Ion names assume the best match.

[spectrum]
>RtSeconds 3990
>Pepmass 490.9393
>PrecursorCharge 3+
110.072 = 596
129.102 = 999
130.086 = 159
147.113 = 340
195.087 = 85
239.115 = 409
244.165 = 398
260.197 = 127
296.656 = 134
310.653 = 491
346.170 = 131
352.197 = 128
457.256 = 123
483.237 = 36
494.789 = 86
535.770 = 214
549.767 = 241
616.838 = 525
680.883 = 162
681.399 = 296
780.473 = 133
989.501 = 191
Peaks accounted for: 147.113 y(1) +K; 260.197 y(2) +L; 681.399 y(6); 780.473 y(7) +V; 494.789 y(9)(2+) +HA; 457.256 y(12)(3+) +HLM; 239.115 b(2) +TH; 352.197 b(3) +L; 483.237 b(4) +M; 310.653 b(5)(2+) +H; 346.170 b(6)(2+) +A; 549.767 b(10)(2+); 129.102 y(1)-H2O; 130.086 y(1)-NH3; 110.072 imm H
Candidate peptides:
* THLMHAVGNHLLK	confident
Modifications: none
Theoretical neutral mass: 1469.7925 Da
Intensity explained: 72%
Bond coverage: 10 of 12
Source protein: Chromosomal replication initiator protein DnaA (dnaA, P0A116)
Residues: 218-230
Observed mass: 1469.796 Da
Residues whose order the peaks leave open: G8-H10

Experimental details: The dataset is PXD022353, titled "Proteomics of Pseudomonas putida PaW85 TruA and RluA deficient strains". Origin (species): Pseudomonas putida KT2440. Sample conditions: strain: PaW85 (KT2440 isogenic); material: whole cells; genotype: truA deletion; medium: M9 glucose + casamino acids; time: mid-log phase. The proteins were cleaved with trypsin. Measured on LTQ Orbitrap XL.